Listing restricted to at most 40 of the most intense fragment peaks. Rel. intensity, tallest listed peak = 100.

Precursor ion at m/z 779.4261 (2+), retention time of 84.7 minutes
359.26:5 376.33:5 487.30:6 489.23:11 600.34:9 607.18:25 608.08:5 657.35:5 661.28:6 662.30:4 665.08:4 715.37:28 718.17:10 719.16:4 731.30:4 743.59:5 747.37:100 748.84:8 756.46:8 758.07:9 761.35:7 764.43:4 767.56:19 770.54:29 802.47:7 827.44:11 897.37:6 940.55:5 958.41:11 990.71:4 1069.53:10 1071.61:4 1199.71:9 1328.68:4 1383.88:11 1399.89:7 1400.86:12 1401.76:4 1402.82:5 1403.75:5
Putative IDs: {"(+229.16)-EQLGVALEAQDR": 0.99}
Molecular formula: C63[13C]4H113N18[15N]O23
Precursor error: +1.0 ppm
Bonds covered: 8 of 11
Protein: Uncharacterized protein (PAPYR_306, A0ABQ8UX58)
Explained peaks:
- b1+, 359.26
- b2+, 487.30
- y4+, 489.23
- b3+, 600.34
- b4+, 657.35
- y6+, 731.30
- b5+, 756.46
- precursor-H2O++, 770.54
- y7+, 802.47
- b6+, 827.44
- y9+, 958.41
- b8+, 1069.53
- y10+, 1071.61
- y11+, 1199.71
- b11+, 1383.88

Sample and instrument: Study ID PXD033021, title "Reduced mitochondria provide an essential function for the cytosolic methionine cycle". The sample was sourced from Paratrimastix pyriformis. Enzyme: trypsin. Run on Orbitrap Fusion, fragmented with CID. Fragment m/z values are accurate only to about 0.5.